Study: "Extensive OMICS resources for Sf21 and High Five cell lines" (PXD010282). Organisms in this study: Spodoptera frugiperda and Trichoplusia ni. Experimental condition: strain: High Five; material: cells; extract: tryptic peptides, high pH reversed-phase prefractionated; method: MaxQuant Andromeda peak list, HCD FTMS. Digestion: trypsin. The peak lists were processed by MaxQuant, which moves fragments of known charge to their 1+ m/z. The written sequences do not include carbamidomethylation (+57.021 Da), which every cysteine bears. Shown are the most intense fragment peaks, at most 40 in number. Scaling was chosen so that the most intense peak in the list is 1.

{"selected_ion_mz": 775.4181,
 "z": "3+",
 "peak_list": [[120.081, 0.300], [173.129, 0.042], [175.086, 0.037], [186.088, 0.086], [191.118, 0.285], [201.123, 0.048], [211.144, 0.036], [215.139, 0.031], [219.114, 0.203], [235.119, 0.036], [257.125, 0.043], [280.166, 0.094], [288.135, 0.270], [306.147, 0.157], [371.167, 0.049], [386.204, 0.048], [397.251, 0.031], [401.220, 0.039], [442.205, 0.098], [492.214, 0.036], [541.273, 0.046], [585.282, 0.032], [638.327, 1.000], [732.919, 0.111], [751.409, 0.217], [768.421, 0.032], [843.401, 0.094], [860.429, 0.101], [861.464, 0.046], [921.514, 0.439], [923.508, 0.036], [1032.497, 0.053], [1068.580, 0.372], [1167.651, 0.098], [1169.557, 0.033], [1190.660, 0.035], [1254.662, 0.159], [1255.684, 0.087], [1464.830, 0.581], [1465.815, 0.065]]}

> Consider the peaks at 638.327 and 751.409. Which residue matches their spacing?
The two peaks differ by 113.082; this matches leucine or isoleucine (L/I), residue mass 113.084.

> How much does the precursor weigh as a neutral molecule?
By the relation M = (m/z − 1.00728) × 3, M is 2323.232 Da.

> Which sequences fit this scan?
AFSLANANAPLSVFGLLPHEQK
Posterior probability: 99%

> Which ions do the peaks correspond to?
541.273 [y4], 638.327 [y5], 751.409 [y6], 921.514 [y8], 1068.580 [y9], 1167.651 [y10], 1254.662 [y11], 1464.830 [y13], 732.919 [y13^2], 768.421 [y14^2], 219.114 [b2], 306.147 [b3], 860.429 [b9], 386.204 [y3-H2O], 288.135 [b3-H2O], 401.220 [b4-H2O], 843.401 [b9-NH3], 191.118 [a2], 173.129 [internal-SL-CO], 186.088 [internal-AN], 201.123 [internal-SL], 211.144 [internal-PL], 235.119 [internal-PH], 257.125 [internal-ANA], 371.167 [internal-ANAN], 120.081 [imm. F]

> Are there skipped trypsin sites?
Count: 0.

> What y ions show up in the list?
y4, y5, y6, y8, y9, y10, y11, y13 and y14.

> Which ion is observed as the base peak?
Identity of m/z 638.327: y5 - the last 5 residues (PHEQK), charge 1+.

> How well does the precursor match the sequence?
The expected m/z is 775.4181, making the error 0.0 ppm.